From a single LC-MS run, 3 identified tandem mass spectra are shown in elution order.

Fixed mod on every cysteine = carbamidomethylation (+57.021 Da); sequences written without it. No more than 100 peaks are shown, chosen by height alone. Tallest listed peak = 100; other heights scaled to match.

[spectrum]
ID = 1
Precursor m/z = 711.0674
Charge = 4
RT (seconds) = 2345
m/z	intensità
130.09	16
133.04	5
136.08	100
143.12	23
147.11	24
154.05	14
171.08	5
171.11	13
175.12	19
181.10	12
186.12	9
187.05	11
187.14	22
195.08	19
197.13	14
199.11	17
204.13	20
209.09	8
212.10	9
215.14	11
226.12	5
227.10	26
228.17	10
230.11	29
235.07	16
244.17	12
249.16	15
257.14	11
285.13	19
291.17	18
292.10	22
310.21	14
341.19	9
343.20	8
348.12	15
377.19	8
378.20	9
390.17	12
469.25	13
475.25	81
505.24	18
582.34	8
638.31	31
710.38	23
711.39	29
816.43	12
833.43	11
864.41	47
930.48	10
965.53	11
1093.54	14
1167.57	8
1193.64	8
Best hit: TQSM[+15.9949]GLGSDGFTDSHHFGVPEYPSSGK (confidence 90%)
Calculated mass: 2840.2348 Da
Cleavages seen: 9 of 26
Order not fixed by the main ion series: T1-Q2, S3-H16, F17-V19, P20-E21
Peak labels: [(136.08, "imm Y"), (475.25, "y5"), (864.41, "y8"), (638.31, "y6"), (230.11, "b2"), (227.10, "internal PE"), (147.11, "y1"), (143.12, "internal GL-28"), (292.10, "internal SM[+15.9949]G"), (204.13, "y2"), (285.13, "internal HF"), (291.17, "y3"), (199.11, "internal PE-28"), (130.09, "y1-17"), (235.07, "internal SM[+15.9949]"), (197.13, "internal VP"), (171.11, "internal GL"), (390.17, "internal PEY"), (257.14, "internal HF-28"), (378.20, "y4"), (212.10, "b2-18"), (186.12, "y2-18"), (209.09, "internal PE-18"), (1167.57, "y11")]

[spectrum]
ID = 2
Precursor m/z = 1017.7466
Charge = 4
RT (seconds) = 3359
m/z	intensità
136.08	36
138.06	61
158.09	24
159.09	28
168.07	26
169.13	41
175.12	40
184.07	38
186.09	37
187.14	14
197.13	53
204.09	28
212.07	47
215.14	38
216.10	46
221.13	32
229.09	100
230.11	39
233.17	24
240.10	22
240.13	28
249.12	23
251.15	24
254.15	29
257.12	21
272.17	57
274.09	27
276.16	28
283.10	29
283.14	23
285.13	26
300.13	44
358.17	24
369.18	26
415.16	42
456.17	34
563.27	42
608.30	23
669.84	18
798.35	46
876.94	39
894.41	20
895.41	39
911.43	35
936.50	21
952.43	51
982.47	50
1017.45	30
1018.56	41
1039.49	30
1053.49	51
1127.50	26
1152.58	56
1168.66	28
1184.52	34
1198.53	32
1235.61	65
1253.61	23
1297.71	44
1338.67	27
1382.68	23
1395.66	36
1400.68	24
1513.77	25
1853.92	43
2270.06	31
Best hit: NNADVFHLAGLTFLTNANADDTPENDEPCKEILRPR (confidence 90%)
Calculated mass: 4066.9443 Da
Cleavages seen: 17 of 35
From protein: Complement C5 (C5, A0A9L0RMF3)
Order not fixed by the main ion series: V5-H7, T15-D21, P23-D26, P28-R34
Peak labels: [(229.09, "b2"), (1235.61, "b12-18"), (272.17, "y2"), (1152.58, "b11"), (197.13, "internal LT-18"), (982.47, "b9"), (212.07, "b2-17"), (216.10, "internal TN"), (798.35, "b7"), (300.13, "b3"), (1297.71, "y10"), (1853.92, "y15"), (415.16, "b4"), (175.12, "y1"), (876.94, "y14(2+)"), (215.14, "internal LT"), (186.09, "internal NA"), (911.43, "b8"), (456.17, "internal PEND"), (221.13, "internal TF-28"), (1039.49, "b10"), (283.10, "b3-17"), (1168.66, "y9"), (285.13, "internal FH"), (1513.77, "b14"), (1400.68, "b13"), (251.15, "internal HL"), (158.09, "y1-17"), (249.12, "internal TF"), (1253.61, "b12"), (1382.68, "b13-18"), (257.12, "internal ANA"), (894.41, "b8-17"), (187.14, "internal LT-28")]

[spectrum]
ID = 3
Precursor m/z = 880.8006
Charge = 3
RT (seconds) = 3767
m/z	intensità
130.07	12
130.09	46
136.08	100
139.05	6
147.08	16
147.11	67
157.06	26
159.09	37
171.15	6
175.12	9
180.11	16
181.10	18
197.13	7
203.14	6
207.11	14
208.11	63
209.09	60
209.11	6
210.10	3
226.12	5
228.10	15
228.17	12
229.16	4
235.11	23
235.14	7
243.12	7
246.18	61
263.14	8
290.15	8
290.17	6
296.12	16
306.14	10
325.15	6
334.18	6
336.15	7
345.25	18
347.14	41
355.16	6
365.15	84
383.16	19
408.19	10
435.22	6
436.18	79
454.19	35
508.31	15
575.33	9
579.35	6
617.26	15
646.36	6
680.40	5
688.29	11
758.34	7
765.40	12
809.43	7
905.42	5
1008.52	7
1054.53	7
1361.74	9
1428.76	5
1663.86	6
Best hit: QPSSAYAAFLSRPPSTWLTAYVVK (confidence 90%)
Calculated mass: 2639.3748 Da
Cleavages seen: 8 of 23
From protein: Complement C3 (C3, A0A9L0RG95)
Order not fixed by the main ion series: Q1-P2, S3-R12, P13-L18
Peak labels: [(136.08, "imm Y"), (147.11, "y1"), (208.11, "b2-18"), (246.18, "y2"), (209.09, "b2-17"), (130.09, "y1-17"), (159.09, "imm W"), (454.19, "b5-17"), (235.11, "internal AY"), (383.16, "b4-17"), (345.25, "y3"), (296.12, "b3-17"), (508.31, "y4"), (617.26, "b6-17"), (207.11, "internal AY-28"), (228.17, "y2-18"), (688.29, "b7-17"), (306.14, "internal AYA"), (1361.74, "y12"), (263.14, "internal YV"), (290.15, "internal AAF"), (235.14, "internal YV-28"), (336.15, "internal TAY"), (758.34, "b8-18"), (579.35, "y5"), (209.11, "b2-18 13C"), (435.22, "internal TAYV"), (334.18, "internal AYV"), (680.40, "y6"), (226.12, "b2"), (905.42, "b9-18"), (229.16, "y2-17"), (210.10, "b2-17 13C")]

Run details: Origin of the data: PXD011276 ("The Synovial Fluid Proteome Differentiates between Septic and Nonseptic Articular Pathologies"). The specimen is from Equus caballus. Conditions of this sample: material: synovial fluid; health: healthy; collection: post mortem, abattoir; extract: ProteoMiner low-abundance protein enrichment, on-bead tryptic digest. The proteins had been digested by trypsin. Source instrument: Q Exactive.